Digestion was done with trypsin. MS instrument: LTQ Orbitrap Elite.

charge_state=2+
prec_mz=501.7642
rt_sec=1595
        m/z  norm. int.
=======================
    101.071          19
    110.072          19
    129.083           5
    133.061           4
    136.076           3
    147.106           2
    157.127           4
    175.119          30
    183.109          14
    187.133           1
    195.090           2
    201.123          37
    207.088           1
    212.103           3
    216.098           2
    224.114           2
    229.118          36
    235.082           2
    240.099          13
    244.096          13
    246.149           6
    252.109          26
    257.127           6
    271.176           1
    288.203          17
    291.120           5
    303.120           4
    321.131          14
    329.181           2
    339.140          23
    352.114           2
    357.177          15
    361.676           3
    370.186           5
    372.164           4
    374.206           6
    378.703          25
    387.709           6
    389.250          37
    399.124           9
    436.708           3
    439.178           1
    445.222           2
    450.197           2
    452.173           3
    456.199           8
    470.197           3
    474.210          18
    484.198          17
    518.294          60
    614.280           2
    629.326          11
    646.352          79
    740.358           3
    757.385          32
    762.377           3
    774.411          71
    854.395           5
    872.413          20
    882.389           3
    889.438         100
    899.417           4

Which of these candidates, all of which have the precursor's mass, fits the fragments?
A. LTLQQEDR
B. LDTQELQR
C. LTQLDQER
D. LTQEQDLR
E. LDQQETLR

E, LDQQETLR.

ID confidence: near certain
Ions assigned: {"889.438": "y7", "646.352": "y5", "774.411": "y6", "518.294": "y4", "201.123": "a2", "389.250": "y3", "229.118": "b2", "757.385": "y6-NH3", "175.119": "y1", "378.703": "y6-H2O^2+", "872.413": "y7-NH3", "101.071": "Q immonium", "288.203": "y2", "357.177": "b3", "629.326": "y5-NH3", "257.127": "internal QQ", "387.709": "y6^2+", "436.708": "y7-NH3^2+", "329.181": "a3", "445.222": "y7^2+", "614.280": "b5", "271.176": "y2-NH3"}